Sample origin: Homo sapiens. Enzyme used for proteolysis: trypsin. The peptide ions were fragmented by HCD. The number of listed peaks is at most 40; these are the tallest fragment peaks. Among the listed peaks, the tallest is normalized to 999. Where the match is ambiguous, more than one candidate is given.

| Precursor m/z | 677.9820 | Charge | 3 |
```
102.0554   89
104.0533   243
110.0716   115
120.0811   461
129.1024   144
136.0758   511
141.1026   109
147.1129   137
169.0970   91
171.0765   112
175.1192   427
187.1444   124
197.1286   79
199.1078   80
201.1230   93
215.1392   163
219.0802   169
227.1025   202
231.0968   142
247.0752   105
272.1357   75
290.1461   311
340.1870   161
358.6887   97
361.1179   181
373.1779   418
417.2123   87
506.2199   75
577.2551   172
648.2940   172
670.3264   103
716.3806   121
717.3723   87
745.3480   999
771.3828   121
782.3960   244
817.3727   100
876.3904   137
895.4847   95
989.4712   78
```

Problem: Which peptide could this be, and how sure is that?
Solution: DMNLTLEPEIMPAATDN(deam)R
Confidence: probable, 90%

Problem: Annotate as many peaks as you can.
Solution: imm E (102.0554); imm M (104.0533); PA-CO internal (141.1026); PA internal (169.0970); y1+ (175.1192); LT-CO internal (187.1444); LT-H2O internal (197.1286); EP-CO internal (199.1078); LT internal (215.1392); a2+ (219.0802); EP internal (227.1025); b2+ (247.0752); y2-H2O+ (272.1357); y2+ (290.1461); LEP internal (340.1870); b3+ (361.1179); y7++ (373.1779); y4+ (506.2199); y5+ (577.2551); y6+ (648.2940); b6-H2O+ (670.3264); y7+ (745.3480); b7+ (817.3727); y8+ (876.3904); y9+ (989.4712)

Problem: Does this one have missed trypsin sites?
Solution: It has none.

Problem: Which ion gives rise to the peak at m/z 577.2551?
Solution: m/z 577.2551 is assigned as y5+, that is, the last 5 residues (ATDNR), charge 1+.

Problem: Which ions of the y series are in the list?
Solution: y1, y2, y4, y5, y6, y7, y8 and y9.